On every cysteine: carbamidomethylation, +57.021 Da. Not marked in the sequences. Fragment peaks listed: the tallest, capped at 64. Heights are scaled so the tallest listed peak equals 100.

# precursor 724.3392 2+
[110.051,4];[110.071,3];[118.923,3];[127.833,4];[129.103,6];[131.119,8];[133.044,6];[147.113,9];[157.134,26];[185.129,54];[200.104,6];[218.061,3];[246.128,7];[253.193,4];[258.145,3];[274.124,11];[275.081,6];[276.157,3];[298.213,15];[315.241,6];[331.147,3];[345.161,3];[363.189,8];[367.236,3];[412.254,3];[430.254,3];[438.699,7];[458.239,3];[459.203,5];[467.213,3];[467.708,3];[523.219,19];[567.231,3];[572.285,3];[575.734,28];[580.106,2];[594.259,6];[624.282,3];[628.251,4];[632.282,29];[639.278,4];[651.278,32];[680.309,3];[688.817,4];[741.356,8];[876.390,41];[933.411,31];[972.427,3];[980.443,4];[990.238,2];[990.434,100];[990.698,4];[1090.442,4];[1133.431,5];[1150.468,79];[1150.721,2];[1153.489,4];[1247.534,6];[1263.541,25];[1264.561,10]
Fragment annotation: y1 +K = 147.11, y2 +E = 276.16, y3 +S = 363.19, y4 +C = 523.22, y5 +A = 594.26, y6 +G = 651.28, y8 +PQ = 876.39, y8++ = 438.70, y9 +G = 933.41, y9++ = 467.21, y10 +G = 990.43, y11 +C = 1150.47, y11++ = 575.73, y12 +L = 1263.54, y12++ = 632.28, y13++ +L = 688.82, b2 +AL = 185.13, b3 +L = 298.21, b4 +C = 458.24, b6 +GG = 572.29, y1-H2O = 129.10, y2-H2O = 258.15, y10-H2O = 972.43, y11-NH3 = 1133.43, y11-NH3++ = 567.23, y13-NH3++ = 680.31, a2 = 157.13, int. CG = 218.06, int. LC-CO = 246.13, int. LC = 274.12, int. CGG = 275.08, int. LCG = 331.15, immonium C(cam) = 133.04
Potential peptides: {"ALLCGGPQGACSEK": "99%"}
Modifications: only the fixed ones; Theoretical neutral mass: 1446.6595 Da; Matched intensity: 84%; Bonds covered: 12 of 13; Protein match: Marginal zone B- and B1-cell-specific protein (MZB1, Q8WU39); Location: 168-181; Organism: Homo sapiens; Precursor neutral mass: 1446.664 Da; Termini: one end was not made by the enzyme; Residues the ladder does not order: P7-Q8

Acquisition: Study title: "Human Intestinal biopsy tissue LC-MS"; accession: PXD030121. Organism(s): Homo sapiens. Sample details: material: colon biopsy tissue; clinical group: severe ulcerative colitis; treatment: none (no infliximab history). The proteins were cleaved with trypsin. Note that the data were acquired on Orbitrap Exploris 480 with HCD fragmentation.